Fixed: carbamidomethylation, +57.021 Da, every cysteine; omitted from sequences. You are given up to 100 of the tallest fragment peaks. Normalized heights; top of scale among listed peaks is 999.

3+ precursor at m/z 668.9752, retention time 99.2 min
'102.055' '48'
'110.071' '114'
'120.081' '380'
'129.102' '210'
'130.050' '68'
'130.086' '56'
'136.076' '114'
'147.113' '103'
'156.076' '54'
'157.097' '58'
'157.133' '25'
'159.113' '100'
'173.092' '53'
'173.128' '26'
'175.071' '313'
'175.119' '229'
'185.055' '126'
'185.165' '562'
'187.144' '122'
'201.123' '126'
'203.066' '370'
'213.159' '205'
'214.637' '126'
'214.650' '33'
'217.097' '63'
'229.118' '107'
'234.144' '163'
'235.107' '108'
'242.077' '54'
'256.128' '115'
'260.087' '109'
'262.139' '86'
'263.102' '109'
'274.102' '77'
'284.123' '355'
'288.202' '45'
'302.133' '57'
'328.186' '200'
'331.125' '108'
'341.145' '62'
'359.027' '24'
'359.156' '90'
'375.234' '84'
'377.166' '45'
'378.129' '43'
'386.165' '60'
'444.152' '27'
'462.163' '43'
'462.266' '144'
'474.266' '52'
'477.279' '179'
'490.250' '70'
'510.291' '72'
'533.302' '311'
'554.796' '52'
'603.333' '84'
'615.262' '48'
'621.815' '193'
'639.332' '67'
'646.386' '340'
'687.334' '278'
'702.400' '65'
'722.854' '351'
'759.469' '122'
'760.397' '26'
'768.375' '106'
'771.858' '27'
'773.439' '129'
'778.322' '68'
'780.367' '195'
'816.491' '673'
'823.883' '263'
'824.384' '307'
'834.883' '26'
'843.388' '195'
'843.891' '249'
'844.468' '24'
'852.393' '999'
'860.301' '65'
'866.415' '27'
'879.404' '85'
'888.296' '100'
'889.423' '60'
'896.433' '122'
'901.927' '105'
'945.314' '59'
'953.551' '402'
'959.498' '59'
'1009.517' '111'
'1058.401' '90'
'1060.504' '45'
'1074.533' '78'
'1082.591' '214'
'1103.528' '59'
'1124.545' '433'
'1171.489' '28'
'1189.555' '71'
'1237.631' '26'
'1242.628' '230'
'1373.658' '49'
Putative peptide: DSVGSDAMCEHGIIASSIR - 99%
Precursor mass error: -0.2 ppm; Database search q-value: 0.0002; Residues whose order the peaks leave open: D1-S2
Labelled peaks: {"102.055": "imm(E)", "110.071": "imm(H)", "129.102": "internal VG-CO", "157.097": "internal VG", "173.128": "internal SI-CO", "175.071": "a2+", "175.119": "y1+", "185.055": "b2-H2O+", "201.123": "internal SI", "203.066": "b2+", "242.077": "internal GSD-H2O", "260.087": "internal GSD", "274.102": "internal SDA", "284.123": "b3-H2O+", "288.202": "y2+", "302.133": "b3+", "331.125": "internal GSDA", "341.145": "b4-H2O+", "359.156": "b4+", "375.234": "y3+", "462.266": "y4+", "477.279": "y9++", "533.302": "y5+", "621.815": "y11++", "646.386": "y6+", "687.334": "y12++", "722.854": "y13++", "759.469": "y7+", "771.858": "y14-NH3++", "780.367": "y14++", "816.491": "y8+", "823.883": "y15++", "824.384": "y15++ isotope", "843.388": "y16-H2O++", "843.891": "y16-H2O++ isotope", "852.393": "y16++", "901.927": "y17++", "953.551": "y9+", "1082.591": "y10+", "1242.628": "y11+", "1373.658": "y12+"}

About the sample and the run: The sample: organism: microbial mat metagenome (Epsilon- and Gammaproteobacteria); material: filamentous microbial biofilm; setting: shallow-water marine gas vent, about 3 m depth; extract: total protein, Laemmli buffer and urea, in-gel trypsin digest; method: label-free nanoLC-MS/MS, C18, Q Exactive HF, data-dependent acquisition. The sample was digested using trypsin.